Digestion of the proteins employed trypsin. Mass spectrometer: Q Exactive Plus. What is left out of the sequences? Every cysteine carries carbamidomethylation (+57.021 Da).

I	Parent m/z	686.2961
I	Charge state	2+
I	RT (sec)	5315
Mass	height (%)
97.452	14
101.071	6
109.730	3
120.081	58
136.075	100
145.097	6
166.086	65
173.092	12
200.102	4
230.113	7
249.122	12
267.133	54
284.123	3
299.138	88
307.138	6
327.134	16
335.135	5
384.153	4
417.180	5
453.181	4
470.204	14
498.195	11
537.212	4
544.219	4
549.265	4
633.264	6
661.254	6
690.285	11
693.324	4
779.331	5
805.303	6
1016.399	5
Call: YYGGGYGSTQATF, probability 99%
Cleavages seen: 7 of 12
Protein's organism: Bos taurus
Specificity: one end was not made by the enzyme
Marked peaks: 136.075 (imm. Y), 299.138 (a2), 166.086 (y1), 120.081 (imm. F), 267.133 (y2), 327.134 (b2), 470.204 (a5), 173.092 (AT internal), 249.122 (y2-H2O), 498.195 (b5), 230.113 (TQ internal), 101.071 (imm. Q), 633.264 (a6), 805.303 (b8), 145.097 (AT-CO internal), 661.254 (b6), 335.135 (YGGG internal), 1016.399 (b10-H2O), 384.153 (b3), 549.265 (y5-H2O), 200.102 (QA internal), 693.324 (y7-H2O)